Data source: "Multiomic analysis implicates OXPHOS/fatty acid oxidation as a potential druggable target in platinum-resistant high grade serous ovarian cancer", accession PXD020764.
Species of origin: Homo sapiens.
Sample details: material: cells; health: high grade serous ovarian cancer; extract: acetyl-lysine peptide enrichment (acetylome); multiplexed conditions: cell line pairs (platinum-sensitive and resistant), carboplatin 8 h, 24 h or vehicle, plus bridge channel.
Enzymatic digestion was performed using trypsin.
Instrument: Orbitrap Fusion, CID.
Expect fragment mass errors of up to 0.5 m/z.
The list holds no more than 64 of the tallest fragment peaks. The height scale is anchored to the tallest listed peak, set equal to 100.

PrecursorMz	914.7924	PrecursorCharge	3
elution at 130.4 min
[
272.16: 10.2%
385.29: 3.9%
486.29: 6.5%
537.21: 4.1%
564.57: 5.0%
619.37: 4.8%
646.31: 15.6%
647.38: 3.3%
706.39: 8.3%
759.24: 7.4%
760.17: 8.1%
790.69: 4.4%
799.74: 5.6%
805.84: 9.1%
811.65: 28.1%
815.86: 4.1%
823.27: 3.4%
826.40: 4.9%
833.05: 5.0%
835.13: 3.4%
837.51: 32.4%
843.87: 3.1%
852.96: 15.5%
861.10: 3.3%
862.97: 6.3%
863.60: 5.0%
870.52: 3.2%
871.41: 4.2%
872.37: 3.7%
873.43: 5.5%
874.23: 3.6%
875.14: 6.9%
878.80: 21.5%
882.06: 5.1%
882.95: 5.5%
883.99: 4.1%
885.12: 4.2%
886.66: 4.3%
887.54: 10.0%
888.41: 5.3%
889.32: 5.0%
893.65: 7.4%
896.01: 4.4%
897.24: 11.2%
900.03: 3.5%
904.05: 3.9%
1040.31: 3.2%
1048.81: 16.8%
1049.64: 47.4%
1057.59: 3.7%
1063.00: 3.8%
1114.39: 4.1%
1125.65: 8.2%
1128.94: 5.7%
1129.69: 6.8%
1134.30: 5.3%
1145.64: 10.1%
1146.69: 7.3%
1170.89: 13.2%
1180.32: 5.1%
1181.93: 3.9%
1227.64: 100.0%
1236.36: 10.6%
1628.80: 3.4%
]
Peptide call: (tmt)-LEFSPQTLC(cam)C(cam)YGK(ac)QLC(cam)TIPR
Estimated probability: 99%
Precursor error: +0.4 ppm | Share of listed intensity explained: 26% | Bond coverage: 10 of 19 | Protein: Histone acetyltransferase p300 (EP300, Q09472) | Residues: 1168-1187 | Order taken from the database: L1-F3, P5-L8, C9-Y11, Q14-L15, P19-R20
Assigned peaks: [(272.16, "y(2)"), (385.29, "y(3)"), (486.29, "y(4)"), (646.31, "y(5)"), (887.54, "y(7)"), (1057.59, "y(8)"), (1063.00, "y(17)^2"), (619.37, "b(3)"), (706.39, "b(4)"), (1145.64, "b(8)"), (1628.80, "b(11)"), (1048.81, "b(15)^2"), (1128.94, "b(16)^2"), (1236.36, "b(18)^2"), (870.52, "y(7)-NH3"), (805.84, "b(11)-H2O^2"), (1170.89, "b(17)-H2O^2 or b(17)-NH3^2"), (647.38, "y(5) 13C"), (888.41, "y(7) 13C"), (1146.69, "b(8) 13C")]